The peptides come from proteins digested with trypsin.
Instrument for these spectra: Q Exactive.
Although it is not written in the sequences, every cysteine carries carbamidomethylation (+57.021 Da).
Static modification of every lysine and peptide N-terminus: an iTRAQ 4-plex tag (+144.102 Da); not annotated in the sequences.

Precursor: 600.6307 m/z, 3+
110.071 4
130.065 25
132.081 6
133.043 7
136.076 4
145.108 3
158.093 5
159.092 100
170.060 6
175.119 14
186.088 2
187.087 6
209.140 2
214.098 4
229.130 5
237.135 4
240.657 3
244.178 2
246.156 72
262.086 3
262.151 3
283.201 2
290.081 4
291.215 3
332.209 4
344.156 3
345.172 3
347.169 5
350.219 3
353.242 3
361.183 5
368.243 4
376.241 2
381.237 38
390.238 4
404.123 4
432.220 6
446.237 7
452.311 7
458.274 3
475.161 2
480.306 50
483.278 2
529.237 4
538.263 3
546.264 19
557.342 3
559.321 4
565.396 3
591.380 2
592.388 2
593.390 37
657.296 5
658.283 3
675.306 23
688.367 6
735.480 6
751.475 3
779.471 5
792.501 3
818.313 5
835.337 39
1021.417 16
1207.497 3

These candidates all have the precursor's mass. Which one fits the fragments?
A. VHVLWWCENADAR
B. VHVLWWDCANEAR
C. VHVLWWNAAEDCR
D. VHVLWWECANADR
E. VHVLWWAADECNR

Option A. Matching b and y ions: 17 for A, 13 for B, 12 for C, 14 for D and 12 for E.

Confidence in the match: almost certain, 99%
What each peak is:
110.071 → immonium H
133.043 → immonium C(cam)
145.108 → whole tag
158.093 → y1-NH3+
159.092 → immonium W
175.119 → y1+
186.088 → internal NA
209.140 → internal HV-CO
229.130 → y2-NH3+
237.135 → internal HV
240.657 → b3++
244.178 → b1+
246.156 → y2+
262.086 → internal CE-CO
290.081 → internal CE
344.156 → y3-NH3+
350.219 → internal HVL
353.242 → a2+
361.183 → y3+
381.237 → b2+
390.238 → b5++
404.123 → internal CEN
432.220 → y4+
452.311 → a3+
475.161 → internal CENA
480.306 → b3+
483.278 → b6++
529.237 → y5-NH3+
546.264 → y5+
565.396 → a4+
593.390 → b4+
657.296 → y6-H2O+
658.283 → y6-NH3+
675.306 → y6+
751.475 → a5+
779.471 → b5+
818.313 → y7-NH3+
835.337 → y7+
1021.417 → y8+
1207.497 → y9+